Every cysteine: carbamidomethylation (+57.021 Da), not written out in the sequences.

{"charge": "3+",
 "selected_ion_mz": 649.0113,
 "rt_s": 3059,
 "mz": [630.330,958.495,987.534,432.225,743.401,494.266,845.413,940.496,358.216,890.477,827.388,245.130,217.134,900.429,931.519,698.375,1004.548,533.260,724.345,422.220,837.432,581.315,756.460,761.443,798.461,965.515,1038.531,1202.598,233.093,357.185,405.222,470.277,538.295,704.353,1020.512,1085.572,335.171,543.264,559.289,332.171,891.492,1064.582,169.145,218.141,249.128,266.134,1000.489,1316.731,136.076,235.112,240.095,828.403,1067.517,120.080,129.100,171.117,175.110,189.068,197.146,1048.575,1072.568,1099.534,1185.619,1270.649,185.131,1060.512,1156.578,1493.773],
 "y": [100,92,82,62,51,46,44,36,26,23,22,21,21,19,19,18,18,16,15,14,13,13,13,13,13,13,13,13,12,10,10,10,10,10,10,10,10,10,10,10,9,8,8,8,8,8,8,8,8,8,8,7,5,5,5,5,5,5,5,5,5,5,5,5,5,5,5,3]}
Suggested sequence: KLVEQCSLPFLPTPMGK
P(correct): 0.99
Mods: only the fixed ones; Calculated mass: 1944.0213 Da; Precursor mass error: -4.7 ppm; Neutral mass: 1944.012 Da; Order taken from the database: K1-S7, M15-K17
Peak labels:
335.17  y3
432.23  y4
533.26  y5
630.33  y6
743.40  y7
890.48  y8
987.53  y9
494.27  y9++
845.41  b7
958.50  b8
1202.60  b10
129.10  y1-H2O
900.43  y16-NH3++
581.32  b5-NH3
827.39  b7-H2O
828.40  b7-NH3
940.50  b8-H2O
1038.53  b9-NH3
698.38  b12-NH3++
189.07  int. MG
217.13  int. PF-CO
245.13  int. PF
120.08  immonium F
218.14  int. PF-CO M+1
891.49  y8 M+1

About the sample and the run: enzyme=trypsin.